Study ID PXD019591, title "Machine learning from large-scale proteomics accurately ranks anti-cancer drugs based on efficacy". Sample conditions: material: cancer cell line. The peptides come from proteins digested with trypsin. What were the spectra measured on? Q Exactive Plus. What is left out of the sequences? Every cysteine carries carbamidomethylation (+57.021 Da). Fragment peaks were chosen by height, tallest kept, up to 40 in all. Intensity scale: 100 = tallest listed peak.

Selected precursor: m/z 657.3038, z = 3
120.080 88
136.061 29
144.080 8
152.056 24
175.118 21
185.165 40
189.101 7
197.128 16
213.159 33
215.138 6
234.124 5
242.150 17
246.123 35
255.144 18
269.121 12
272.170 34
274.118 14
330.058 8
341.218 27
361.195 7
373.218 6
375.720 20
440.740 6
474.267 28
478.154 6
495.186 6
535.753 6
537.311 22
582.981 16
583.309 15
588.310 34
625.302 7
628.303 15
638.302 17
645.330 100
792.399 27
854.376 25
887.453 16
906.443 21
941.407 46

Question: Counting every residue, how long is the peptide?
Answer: Length: 17 residues.

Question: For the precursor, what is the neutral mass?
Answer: It comes to 1968.890 Da, via (m/z − 1.00728) × 3.

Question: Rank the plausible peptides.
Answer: VLLQAS(+79.97)QDENFGNTTPR [very high]

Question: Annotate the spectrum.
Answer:
175.118  y1
272.170  y2
373.218  y3
474.267  y4
588.310  y5
645.330  y6
792.399  y7
906.443  y8
213.159  b2
255.144  y2-NH3
628.303  y6-NH3
185.165  a2
242.150  int(LQ)
120.080  Imm-F

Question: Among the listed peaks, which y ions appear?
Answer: y1, y2, y3, y4, y5, y6, y7 and y8.

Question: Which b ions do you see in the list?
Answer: b2.

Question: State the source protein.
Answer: Nuclear pore complex protein Nup107 (NUP107, P57740), residues 32 to 48.

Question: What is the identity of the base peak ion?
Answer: m/z: 645.330 | Ion: y6 | Description: the last 6 residues (GNTTPR), charge 1+